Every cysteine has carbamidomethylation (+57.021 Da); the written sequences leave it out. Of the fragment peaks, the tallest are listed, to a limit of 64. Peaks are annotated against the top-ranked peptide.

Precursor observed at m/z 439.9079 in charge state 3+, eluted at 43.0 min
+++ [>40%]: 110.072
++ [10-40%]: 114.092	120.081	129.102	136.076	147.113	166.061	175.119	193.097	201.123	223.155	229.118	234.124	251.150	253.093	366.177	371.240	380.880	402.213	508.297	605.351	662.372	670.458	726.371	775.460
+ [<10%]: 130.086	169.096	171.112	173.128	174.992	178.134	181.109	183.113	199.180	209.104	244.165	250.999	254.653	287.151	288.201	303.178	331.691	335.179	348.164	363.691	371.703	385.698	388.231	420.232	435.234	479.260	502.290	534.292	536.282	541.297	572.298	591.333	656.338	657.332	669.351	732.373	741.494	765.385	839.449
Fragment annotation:
- 175.12: y1 +R
- 288.20: y2 +L
- 435.23: y3 +M[Oxidation]
- 572.30: y4 +H
- 669.35: y5 +P
- 335.18: y5^2
- 726.37: y6 +G
- 363.69: y6^2
- 839.45: y7 +L
- 420.23: y7^2
- 534.29: y9^2 +DL
- 402.21: y10^3 +H
- 251.15: b2 +LH
- 366.18: b3 +D
- 479.26: b4 +L
- 371.24: y3-64
- 508.30: y4-64
- 605.35: y5-64
- 303.18: y5-64^2
- 662.37: y6-64
- 331.69: y6-64^2
- 775.46: y7-64
- 388.23: y7-64^2
- 502.29: y9-64^2
- 348.16: b3-18
- 223.16: a2
- 110.07: immonium H
Potential peptides:
#1 LHDLLGPHM[Oxidation]LR, probability 0.99
Molecular formula: C58H96N18O15S | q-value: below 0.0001

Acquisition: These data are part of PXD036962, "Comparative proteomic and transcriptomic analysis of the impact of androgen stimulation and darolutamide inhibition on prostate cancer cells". The biological material was derived from Homo sapiens. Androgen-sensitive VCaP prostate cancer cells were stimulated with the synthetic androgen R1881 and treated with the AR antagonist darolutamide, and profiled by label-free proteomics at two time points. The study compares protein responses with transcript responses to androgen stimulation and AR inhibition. Recorded for this sample: strain: VCaP; material: prostate cancer cell line. Cleavage enzyme: trypsin. MS2 spectra: HCD, acquired on Q Exactive Plus.